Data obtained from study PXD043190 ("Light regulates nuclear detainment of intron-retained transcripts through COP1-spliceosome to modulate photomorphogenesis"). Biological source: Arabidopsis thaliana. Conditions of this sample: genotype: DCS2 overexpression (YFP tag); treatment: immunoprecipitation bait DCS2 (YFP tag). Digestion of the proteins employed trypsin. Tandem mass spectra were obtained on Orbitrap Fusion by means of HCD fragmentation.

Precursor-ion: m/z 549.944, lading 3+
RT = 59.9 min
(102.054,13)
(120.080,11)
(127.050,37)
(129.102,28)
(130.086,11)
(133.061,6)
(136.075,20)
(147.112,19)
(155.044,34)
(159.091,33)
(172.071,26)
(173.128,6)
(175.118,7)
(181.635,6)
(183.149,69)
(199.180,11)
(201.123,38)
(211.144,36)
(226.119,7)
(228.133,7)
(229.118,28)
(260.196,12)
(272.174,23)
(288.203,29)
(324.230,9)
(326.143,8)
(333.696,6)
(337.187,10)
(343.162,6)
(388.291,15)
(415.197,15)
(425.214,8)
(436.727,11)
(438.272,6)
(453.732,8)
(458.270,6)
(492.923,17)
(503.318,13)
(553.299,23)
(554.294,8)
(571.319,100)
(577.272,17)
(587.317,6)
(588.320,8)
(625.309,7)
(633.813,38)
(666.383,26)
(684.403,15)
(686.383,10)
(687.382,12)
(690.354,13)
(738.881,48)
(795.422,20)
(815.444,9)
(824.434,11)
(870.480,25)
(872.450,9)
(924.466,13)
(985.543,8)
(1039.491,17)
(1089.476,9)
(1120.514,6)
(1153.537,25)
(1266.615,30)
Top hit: GNPILNDEEYDKLK (confident, 99%)
Mods: none; Molecular formula: C72H114N18O26; Intensity explained: 44%; Bonds covered: 12 of 13; Observed mass: 1646.810 Da; Peptide ends: one end was not made by the enzyme
Ions assigned:
(102.054,13) imm. E
(120.080,11) unassigned
(127.050,37) unassigned
(129.102,28) y1-H2O
(130.086,11) y1-NH3
(133.061,6) unassigned
(136.075,20) imm. Y
(147.112,19) y1
(155.044,34) b2-NH3
(159.091,33) unassigned
(172.071,26) b2
(173.128,6) unassigned
(175.118,7) unassigned
(181.635,6) unassigned
(183.149,69) unassigned
(199.180,11) unassigned
(201.123,38) unassigned
(211.144,36) unassigned
(226.119,7) unassigned
(228.133,7) unassigned
(229.118,28) unassigned
(260.196,12) y2
(272.174,23) unassigned
(288.203,29) unassigned
(324.230,9) internal PIL
(326.143,8) unassigned
(333.696,6) y5++
(337.187,10) unassigned
(343.162,6) internal LND
(388.291,15) y3
(415.197,15) unassigned
(425.214,8) unassigned
(436.727,11) unassigned
(438.272,6) internal NPIL
(453.732,8) y7-H2O++
(458.270,6) unassigned
(492.923,17) y12+++
(503.318,13) y4
(553.299,23) internal PILND
(554.294,8) unassigned
(571.319,100) unassigned
(577.272,17) y9++
(587.317,6) unassigned
(588.320,8) unassigned
(625.309,7) unassigned
(633.813,38) y10++
(666.383,26) y5
(684.403,15) unassigned
(686.383,10) unassigned
(687.382,12) unassigned
(690.354,13) y11++
(738.881,48) y12++
(795.422,20) y6
(815.444,9) unassigned
(824.434,11) unassigned
(870.480,25) unassigned
(872.450,9) unassigned
(924.466,13) y7
(985.543,8) unassigned
(1039.491,17) y8
(1089.476,9) unassigned
(1120.514,6) unassigned
(1153.537,25) y9
(1266.615,30) y10